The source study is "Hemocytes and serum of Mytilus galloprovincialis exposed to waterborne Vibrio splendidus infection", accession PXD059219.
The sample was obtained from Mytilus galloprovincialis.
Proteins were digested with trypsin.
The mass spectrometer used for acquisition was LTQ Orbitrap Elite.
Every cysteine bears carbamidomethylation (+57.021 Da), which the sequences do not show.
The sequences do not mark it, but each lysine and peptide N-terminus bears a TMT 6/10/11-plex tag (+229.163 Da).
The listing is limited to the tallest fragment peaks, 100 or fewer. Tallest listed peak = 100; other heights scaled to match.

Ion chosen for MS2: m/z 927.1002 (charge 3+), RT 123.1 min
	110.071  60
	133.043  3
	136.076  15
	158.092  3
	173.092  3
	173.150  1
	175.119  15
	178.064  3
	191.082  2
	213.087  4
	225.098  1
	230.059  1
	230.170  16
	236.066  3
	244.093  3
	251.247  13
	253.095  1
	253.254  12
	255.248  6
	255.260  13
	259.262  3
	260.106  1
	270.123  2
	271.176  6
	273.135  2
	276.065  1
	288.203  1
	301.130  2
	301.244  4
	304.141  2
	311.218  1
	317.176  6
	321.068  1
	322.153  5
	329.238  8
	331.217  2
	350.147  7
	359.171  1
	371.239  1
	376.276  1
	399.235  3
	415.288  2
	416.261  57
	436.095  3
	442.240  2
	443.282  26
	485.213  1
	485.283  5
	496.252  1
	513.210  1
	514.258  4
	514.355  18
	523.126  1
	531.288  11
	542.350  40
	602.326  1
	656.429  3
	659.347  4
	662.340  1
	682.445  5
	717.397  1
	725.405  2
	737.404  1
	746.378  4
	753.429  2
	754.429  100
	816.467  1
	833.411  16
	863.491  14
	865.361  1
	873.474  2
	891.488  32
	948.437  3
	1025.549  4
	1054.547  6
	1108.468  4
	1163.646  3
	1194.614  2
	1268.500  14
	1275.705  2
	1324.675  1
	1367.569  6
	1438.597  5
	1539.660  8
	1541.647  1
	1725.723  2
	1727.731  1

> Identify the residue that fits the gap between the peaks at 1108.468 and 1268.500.
It works out to 160.032, which fits cysteine (C) with carbamidomethylation (residue mass 160.031).

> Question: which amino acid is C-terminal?
The residue is arginine (R).

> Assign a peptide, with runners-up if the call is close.
VNVPDHYWTAVCCDSSGAN(deam)GALR (prob. 0.99)

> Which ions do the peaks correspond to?
imm(H): 110.07
imm(C(cam)): 133.04
imm(Y): 136.08
y1-NH3: 158.09
internal TA: 173.09
y1: 175.12
internal PD: 213.09
internal DH-CO: 225.10
tag ion: 230.17
internal GAN(deam): 244.09
internal DH: 253.10
internal VC: 260.11
y2-NH3: 271.18
internal HY-CO: 273.14
internal CD: 276.07
y2: 288.20
internal HY: 301.13
a1: 301.24
internal CC: 321.07
b1: 329.24
internal PDH: 350.15
internal WTA: 359.17
y4-NH3: 399.24
a2: 415.29
y4: 416.26
internal CCD: 436.10
b2: 443.28
internal PDHY: 513.21
y5-NH3: 514.26
a3: 514.36
internal CCDS: 523.13
y5: 531.29
b3: 542.35
y6: 602.33
y7: 659.35
b9-H2O^2+: 662.34
b5-NH3: 737.40
y8: 746.38
b5: 754.43
y9: 833.41
a6: 863.49
b6-H2O: 873.47
b6: 891.49
y10: 948.44
b7: 1054.55
y11: 1108.47
y12: 1268.50
y13: 1367.57
y14: 1438.60
y15: 1539.66
y16: 1725.72